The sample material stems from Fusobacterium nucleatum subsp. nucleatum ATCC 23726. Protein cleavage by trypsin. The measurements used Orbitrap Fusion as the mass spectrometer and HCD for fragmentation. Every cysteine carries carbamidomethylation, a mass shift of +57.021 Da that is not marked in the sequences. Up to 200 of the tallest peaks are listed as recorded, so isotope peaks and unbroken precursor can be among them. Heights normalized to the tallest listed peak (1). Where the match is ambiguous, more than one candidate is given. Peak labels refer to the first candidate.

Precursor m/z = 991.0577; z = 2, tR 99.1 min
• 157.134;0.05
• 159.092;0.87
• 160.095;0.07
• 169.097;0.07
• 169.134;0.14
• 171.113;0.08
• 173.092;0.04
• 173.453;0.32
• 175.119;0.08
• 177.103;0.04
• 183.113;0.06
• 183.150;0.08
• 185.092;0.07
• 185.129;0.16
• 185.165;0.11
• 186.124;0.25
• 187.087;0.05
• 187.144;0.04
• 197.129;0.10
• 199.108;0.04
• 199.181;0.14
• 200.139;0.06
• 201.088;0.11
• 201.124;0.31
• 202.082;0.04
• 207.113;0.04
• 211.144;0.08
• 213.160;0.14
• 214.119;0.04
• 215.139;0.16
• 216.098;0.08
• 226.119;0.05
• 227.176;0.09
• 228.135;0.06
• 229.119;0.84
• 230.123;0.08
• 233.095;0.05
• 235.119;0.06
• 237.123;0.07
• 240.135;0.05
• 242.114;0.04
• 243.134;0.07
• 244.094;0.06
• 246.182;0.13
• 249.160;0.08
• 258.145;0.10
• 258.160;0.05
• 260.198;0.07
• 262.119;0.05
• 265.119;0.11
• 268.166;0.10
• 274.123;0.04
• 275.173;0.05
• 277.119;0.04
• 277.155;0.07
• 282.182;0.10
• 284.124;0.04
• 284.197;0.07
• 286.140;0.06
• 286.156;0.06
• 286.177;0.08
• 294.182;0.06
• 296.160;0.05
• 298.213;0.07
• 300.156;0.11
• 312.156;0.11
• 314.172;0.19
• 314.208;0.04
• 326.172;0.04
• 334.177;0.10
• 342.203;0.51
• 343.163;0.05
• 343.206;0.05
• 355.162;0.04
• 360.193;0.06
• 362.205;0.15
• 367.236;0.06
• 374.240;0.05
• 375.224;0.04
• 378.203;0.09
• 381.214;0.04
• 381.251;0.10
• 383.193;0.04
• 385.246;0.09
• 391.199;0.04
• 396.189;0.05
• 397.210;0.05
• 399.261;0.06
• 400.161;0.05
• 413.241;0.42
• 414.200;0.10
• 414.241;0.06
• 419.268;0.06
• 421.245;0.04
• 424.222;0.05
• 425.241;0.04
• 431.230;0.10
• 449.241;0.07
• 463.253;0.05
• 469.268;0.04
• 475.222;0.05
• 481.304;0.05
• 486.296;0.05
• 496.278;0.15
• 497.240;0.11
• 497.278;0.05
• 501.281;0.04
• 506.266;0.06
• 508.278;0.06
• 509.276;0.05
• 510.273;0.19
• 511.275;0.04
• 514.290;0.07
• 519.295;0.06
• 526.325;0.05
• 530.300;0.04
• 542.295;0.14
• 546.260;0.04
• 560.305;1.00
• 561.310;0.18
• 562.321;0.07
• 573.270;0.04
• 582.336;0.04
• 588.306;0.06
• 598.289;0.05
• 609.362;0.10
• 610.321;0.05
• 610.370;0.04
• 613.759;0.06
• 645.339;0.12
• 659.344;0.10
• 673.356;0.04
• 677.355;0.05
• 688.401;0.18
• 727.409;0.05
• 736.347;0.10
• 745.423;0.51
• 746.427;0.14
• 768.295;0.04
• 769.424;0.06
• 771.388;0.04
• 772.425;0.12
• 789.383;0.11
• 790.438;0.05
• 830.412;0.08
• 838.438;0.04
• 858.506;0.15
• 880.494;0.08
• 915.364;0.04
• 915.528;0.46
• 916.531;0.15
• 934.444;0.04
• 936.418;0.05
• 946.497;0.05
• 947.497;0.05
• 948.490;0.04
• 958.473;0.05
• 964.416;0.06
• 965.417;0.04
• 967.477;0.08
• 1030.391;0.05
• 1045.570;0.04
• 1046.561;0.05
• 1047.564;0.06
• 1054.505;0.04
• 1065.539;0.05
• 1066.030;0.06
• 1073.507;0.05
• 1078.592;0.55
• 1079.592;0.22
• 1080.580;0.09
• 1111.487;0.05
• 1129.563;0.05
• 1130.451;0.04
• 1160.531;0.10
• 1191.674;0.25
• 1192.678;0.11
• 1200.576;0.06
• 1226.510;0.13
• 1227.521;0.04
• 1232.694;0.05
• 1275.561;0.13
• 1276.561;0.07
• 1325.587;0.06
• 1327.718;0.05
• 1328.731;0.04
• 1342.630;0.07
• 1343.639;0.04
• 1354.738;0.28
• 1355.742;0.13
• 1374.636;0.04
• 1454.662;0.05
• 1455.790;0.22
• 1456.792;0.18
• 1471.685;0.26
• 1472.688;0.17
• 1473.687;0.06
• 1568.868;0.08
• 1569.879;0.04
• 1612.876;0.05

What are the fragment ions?
275.17: y2
362.21: y3
463.25: y4
560.31: y5
688.40: y6
745.42: y7
858.51: y8
915.53: y9
1078.59: y10
1191.67: y11
1354.74: y12
1455.79: y13
1568.87: y14
229.12: b2
342.20: b3
413.24: b4
526.33: b5
790.44: b7
258.15: y2-17
542.30: y5-18
727.41: y7-18
609.36: b6-18
772.43: b7-18
201.12: a2
314.21: a3
385.25: a4
157.13: int IA-28
171.11: int GI
185.13: int IA
186.12: int GK
187.14: int LT-28
197.13: int LT-18
199.11: int PT
215.14: int LT
216.10: int SQ
228.14: int GIG
237.12: int TY-28
243.13: int EI
249.16: int YI-28
265.12: int TY
268.17: int ALT-18
277.16: int YI
286.14: int PTS
286.18: int ALT
296.16: int EIA-18
298.21: int IAL
314.17: int EIA
334.18: int IYG
360.19: int LTY-18
378.20: int LTY
391.20: int YGIG
399.26: int IALT
414.20: int PTSQ
449.24: int ALTY
497.24: int YIYG
230.12: b2 M+1
343.21: b3 M+1
414.24: b4 M+1
561.31: y5 M+1
610.37: b6-18 M+1
746.43: y7 M+1
916.53: y9 M+1
1079.59: y10 M+1
1192.68: y11 M+1
1355.74: y12 M+1
1456.79: y13 M+1
1569.88: y14 M+1

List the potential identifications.
VEIALTYIYGIGKPTSQK - 99%

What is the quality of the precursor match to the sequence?
The m/z calculates to 991.0539, so the error is +3.9 ppm.

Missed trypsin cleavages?
Missed cleavages: none.

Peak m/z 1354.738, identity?
Identity of m/z 1354.738: y12 - the last 12 residues (YIYGIGKPTSQK), charge 1+.